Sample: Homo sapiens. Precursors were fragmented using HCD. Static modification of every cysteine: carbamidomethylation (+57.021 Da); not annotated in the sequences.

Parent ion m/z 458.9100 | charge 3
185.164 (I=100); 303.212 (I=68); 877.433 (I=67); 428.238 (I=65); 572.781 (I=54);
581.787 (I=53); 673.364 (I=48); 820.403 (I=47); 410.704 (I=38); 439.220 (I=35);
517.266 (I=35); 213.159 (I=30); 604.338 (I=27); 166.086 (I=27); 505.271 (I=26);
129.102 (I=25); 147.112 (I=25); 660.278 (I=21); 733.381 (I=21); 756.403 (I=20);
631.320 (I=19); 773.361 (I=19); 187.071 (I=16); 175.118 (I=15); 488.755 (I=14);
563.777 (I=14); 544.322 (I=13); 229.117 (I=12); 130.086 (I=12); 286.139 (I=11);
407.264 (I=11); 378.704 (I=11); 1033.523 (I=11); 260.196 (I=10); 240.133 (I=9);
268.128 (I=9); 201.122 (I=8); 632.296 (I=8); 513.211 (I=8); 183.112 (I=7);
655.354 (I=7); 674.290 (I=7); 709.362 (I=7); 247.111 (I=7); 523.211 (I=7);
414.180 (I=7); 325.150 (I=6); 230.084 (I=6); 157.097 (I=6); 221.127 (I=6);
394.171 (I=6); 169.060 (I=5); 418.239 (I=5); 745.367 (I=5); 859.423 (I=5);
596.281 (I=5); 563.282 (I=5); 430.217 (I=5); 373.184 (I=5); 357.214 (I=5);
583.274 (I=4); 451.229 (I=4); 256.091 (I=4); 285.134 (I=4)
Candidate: IVEGVGSEVSDKR (prob. 99%)
Formula: C57H99N17O22
Calculated monoisotopic mass: 1373.7151 Da
Mass error: -5.0 ppm
Explained intensity: 57%
Stretches of unproven order: G6-S7
Ion assignments:
y(1): 175.118
y(2): 303.212
y(3): 418.239
y(4): 505.271
y(5): 604.338
y(6): 733.381
y(8): 877.433
y(8)²⁺: 439.220
y(9)²⁺: 488.755
y(10): 1033.523
y(10)²⁺: 517.266
y(11)²⁺: 581.787
y(12)²⁺: 631.320
b(2): 213.159
y(8)-H2O: 859.423
y(8)-H2O²⁺: 430.217
y(11)-H2O²⁺: 572.781
a(2): 185.164
int GV-CO: 129.102
int GV: 157.097
int EG-H2O: 169.060
int EG: 187.071
int VE-CO: 201.122
int VE: 229.117
int VEG-H2O: 268.128
int VEG: 286.139